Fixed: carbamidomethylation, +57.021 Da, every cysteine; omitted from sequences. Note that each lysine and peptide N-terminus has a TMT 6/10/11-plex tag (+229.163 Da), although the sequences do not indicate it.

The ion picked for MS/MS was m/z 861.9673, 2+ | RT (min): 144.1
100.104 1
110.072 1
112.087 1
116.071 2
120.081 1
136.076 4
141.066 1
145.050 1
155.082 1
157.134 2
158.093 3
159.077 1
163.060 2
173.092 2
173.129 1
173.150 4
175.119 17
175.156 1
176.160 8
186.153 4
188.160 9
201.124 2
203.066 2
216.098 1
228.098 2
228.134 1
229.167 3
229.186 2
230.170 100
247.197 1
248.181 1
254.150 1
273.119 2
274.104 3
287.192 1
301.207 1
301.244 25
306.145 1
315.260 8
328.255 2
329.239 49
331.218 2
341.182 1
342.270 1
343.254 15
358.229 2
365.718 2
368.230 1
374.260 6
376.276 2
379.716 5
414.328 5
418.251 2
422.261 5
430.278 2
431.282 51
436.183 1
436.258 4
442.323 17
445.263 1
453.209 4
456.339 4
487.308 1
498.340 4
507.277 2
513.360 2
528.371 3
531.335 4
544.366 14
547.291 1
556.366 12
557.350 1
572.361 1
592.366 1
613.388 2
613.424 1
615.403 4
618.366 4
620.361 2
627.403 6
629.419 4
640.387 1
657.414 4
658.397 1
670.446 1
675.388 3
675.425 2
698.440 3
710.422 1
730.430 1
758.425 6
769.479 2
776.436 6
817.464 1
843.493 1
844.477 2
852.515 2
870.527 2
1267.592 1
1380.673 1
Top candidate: LLGNAATVTAEYDR
Confidence in the match: very likely, 90%
Modifications: only the fixed ones
Explained intensity: 34%
Cleavages seen: 9 of 13
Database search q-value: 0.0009
Source protein: Pseudouridine synthase RsuA/RluA-like domain-containing protein (EMIHUDRAFT_454260, R1DY36)
Location: 312-325
Neutral mass: 1721.920 Da
Fragment annotation:
112.09  imm(R-NH3)
136.08  imm(Y)
158.09  y1-NH3+
175.12  y1+
230.17  whole tag
273.12  y2-NH3+
315.26  a1+
343.25  b1+
436.18  y3-NH3+
453.21  y3+
456.34  b2+
513.36  b3+
627.40  b4+
670.45  a5+
698.44  b5+
769.48  b6+
852.52  b7-H2O+
870.53  b7+
1267.59  y12+
1380.67  y13+

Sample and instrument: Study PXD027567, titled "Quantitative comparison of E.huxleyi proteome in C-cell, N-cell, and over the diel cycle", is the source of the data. Source species: Emiliania huxleyi. Digested with trypsin. Fragmentation by HCD; spectra measured on Q Exactive HF.